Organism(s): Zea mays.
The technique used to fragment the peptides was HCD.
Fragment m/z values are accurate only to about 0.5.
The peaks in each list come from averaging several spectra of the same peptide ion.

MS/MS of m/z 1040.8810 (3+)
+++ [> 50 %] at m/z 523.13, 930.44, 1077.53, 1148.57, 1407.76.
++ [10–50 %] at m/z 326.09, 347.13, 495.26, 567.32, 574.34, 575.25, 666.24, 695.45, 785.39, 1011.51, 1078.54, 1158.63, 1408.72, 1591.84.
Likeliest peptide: LQ(+0.98)PQVVVTGMAQFEAITSAAFENLLNVTK [weak] or LQPQ(+0.98)VVVTGMAQFEAITSAAFENLLNVTK [weak]
Positional isomers that this scan does not fully resolve.
Assigned peaks, taking the likeliest candidate: 347.13 -> y3 | 567.32 -> b5 | 574.34 -> y5 | 666.24 -> b6 | 695.45 -> y13-H2O++ | 930.44 -> y8 | 1077.53 -> y9 | 1078.54 -> y9 M+1 | 1148.57 -> y10 | 1407.76 -> y13 | 1408.72 -> y13 M+1 | 1591.84 -> y15